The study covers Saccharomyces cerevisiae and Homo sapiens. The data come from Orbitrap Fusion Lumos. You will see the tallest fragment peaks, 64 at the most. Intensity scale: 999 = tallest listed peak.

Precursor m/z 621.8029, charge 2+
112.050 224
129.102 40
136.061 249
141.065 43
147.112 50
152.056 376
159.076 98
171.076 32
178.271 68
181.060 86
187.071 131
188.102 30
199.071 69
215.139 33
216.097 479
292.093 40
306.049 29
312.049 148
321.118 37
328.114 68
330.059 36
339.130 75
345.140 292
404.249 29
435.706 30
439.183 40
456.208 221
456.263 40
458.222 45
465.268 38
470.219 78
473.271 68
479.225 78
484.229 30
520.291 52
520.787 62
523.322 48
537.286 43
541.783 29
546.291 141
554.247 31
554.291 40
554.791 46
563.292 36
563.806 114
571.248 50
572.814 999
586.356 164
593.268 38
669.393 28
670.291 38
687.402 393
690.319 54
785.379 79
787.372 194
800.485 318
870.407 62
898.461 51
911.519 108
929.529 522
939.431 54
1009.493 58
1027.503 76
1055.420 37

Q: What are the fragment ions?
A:
147.11 → y1
404.25 → y3
571.25 → y4
785.38 → y6
898.46 → y7
1027.50 → y8
216.10 → b2
345.14 → b3
458.22 → b4
484.23 → b8 2+
129.10 → y1-H2O
473.27 → y4-H3PO4
586.36 → y5-H3PO4
687.40 → y6-H3PO4
800.49 → y7-H3PO4
929.53 → y8-H3PO4
1009.49 → y8-H2O
465.27 → y8-H3PO4 2+
199.07 → b2-NH3
328.11 → b3-NH3
188.10 → a2
572.81 → precursor-H3PO4 2+
215.14 → internal-LT

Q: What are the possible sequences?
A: SQELTIS(ph)KEK (0.99)